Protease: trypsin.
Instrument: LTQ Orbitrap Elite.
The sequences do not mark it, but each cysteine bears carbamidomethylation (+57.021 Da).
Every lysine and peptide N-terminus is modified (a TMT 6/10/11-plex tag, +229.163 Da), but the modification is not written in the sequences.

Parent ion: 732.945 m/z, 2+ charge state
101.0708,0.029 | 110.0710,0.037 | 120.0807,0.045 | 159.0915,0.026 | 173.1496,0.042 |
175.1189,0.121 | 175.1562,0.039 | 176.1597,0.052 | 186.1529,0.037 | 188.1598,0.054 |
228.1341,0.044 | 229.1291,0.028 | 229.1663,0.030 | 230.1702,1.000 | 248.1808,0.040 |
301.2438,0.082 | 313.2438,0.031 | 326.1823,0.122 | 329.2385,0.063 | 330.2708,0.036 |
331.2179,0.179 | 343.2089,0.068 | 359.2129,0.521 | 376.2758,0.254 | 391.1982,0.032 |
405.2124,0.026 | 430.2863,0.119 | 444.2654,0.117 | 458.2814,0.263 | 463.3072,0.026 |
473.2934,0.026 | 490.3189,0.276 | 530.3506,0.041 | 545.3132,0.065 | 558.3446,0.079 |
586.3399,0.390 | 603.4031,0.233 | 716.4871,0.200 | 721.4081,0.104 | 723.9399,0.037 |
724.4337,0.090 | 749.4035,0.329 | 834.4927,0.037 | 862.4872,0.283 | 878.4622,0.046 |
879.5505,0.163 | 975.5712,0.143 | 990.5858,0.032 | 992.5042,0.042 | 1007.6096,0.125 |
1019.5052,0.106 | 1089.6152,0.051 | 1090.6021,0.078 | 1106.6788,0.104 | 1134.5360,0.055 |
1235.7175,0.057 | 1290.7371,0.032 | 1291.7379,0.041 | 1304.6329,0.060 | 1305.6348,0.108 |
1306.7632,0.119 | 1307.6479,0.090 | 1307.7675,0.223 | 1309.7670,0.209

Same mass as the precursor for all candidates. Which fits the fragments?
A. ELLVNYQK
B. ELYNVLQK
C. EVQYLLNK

Option C.

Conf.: very high, 99%
Annotated peaks: 101.0708 imm(Q); 228.1341 VQ internal; 230.1702 whole tag; 331.2179 a1; 359.2129 b1; 376.2758 y1; 391.1982 VQY internal; 405.2124 QYL internal; 430.2863 a2; 458.2814 b2; 473.2934 y2-NH3; 490.3189 y2; 558.3446 a3; 586.3399 b3; 603.4031 y3; 716.4871 y4; 721.4081 a4; 723.9399 precursor-H2O++; 724.4337 precursor-NH3++; 749.4035 b4; 834.4927 a5; 862.4872 b5; 879.5505 y5; 975.5712 b6; 990.5858 y6-NH3; 1007.6096 y6; 1089.6152 b7; 1106.6788 y7